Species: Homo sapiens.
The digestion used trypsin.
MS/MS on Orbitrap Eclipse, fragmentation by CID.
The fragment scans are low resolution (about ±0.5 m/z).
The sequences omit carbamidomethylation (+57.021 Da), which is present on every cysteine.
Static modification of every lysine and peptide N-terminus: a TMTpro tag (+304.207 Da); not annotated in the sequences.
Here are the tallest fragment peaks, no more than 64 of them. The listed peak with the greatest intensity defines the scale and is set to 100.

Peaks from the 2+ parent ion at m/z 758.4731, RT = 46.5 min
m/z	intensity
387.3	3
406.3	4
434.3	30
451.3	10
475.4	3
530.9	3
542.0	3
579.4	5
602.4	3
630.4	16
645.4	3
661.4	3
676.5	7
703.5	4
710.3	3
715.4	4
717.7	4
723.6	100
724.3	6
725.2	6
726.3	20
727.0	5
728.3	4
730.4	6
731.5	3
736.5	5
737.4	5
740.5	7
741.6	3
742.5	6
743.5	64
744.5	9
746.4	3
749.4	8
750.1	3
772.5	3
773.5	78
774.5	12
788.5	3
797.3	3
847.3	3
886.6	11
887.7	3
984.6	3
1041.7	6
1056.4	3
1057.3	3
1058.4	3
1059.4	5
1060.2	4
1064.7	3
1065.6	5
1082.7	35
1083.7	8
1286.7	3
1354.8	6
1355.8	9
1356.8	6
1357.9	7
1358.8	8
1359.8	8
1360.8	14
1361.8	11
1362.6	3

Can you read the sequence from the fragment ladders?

The precursor ion (m/z 758.4731, charge 2+) has a neutral mass of 1514.932 Da.

In the y series, reading runs from the C-terminus and begins at water plus a proton (19.018):
y1 451.3: +432.3 = K(+304.21)
y2 579.4: +128.1 = Q
y3 676.5: +97.1 = P
y4 773.5: +97.0 = P
y5 886.6: +113.1 = L/I
y7 1082.7: +196.1 = possibly P + V (order not shown)
From the last y ion to the intact peptide (MH+): 433.2 = E with the terminal +304.21

The b ions, taken from the N-terminus, build up from a proton (1.007):
b1 434.3: +433.3 = E with the terminal +304.21
b3 630.4: +196.1 = possibly P + V (order not shown)
b4 743.5: +113.1 = L/I
b(n) 1065.6: +322.1 = a gap of unknown composition
Going from the last b ion to the whole peptide (MH+ minus water): 432.3 = K(+304.21)

So far the sequence reads E<196.1>LPPQK, with masses in place of the unread parts. Read L as L or I.

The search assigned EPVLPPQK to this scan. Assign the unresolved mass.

196.1 Da is PV, whose residues add up to 196.121.
Whole peptide: calculated 1514.932 Da, measured 1514.932.

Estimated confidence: 0.99
Labelled peaks:
- 451.3: y1+
- 579.4: y2+
- 676.5: y3+
- 773.5: y4+
- 387.3: y4++
- 886.6: y5+
- 1082.7: y7+
- 542.0: y7++
- 434.3: b1+
- 630.4: b3+
- 743.5: b4+
- 1065.6: b7+
- 1064.7: y7-H2O+
- 406.3: a1+
- 602.4: a3+
- 715.4: a4+
- 749.4: parent-H2O++
- 744.5: b4+ M+1
- 774.5: y4+ M+1
- 887.7: y5+ M+1
- 1083.7: y7+ M+1